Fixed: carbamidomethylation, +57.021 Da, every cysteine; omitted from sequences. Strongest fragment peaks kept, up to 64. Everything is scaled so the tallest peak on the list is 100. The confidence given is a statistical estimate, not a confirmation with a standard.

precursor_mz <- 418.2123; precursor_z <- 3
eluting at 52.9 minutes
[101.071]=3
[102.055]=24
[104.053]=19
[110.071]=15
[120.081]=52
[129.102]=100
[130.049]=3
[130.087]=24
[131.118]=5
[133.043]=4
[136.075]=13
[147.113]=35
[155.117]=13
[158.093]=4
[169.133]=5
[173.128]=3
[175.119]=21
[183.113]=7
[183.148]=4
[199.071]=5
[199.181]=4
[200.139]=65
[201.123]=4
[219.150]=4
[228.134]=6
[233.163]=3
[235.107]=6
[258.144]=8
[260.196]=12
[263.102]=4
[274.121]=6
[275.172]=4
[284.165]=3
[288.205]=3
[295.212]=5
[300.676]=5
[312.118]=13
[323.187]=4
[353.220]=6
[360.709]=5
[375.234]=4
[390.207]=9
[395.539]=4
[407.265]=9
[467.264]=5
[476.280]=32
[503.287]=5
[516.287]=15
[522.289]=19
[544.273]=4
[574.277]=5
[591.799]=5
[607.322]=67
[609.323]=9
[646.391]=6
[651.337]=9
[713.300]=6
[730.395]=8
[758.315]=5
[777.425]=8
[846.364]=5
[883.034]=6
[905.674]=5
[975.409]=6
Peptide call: AKLCEEDFLK - secure
PTMs: only the fixed ones
Formula: C55H89N13O18S
Calculated monoisotopic mass: 1251.6169 Da
Explained intensity: 47%
Backbone bonds with an ion: 6 of 9
From protein: Male fertility factor kl5 (kl-5, Q5LJN5)
Location: 3215-3224
Fragment annotation: 102.055 [immonium E] | 120.081 [immonium F] | 129.102 [y1-H2O] | 130.087 [y1-NH3] | 133.043 [immonium C(cam)] | 147.113 [y1] | 183.113 [b2-NH3] | 200.139 [b2] | 260.196 [y2] | 295.212 [b3-H2O] | 407.265 [y3] | 522.289 [y4] | 651.337 [y5] | 846.364 [b7]

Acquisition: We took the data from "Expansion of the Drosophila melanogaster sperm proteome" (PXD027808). Taxonomy: Drosophila melanogaster. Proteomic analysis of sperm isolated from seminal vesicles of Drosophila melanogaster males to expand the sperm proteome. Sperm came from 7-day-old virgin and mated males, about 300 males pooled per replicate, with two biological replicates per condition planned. Sample details: strain: w1118; material: sperm from seminal vesicles; time: 7 days old; medium: cornmeal medium. Enzyme used for proteolysis: trypsin. Run on Q Exactive.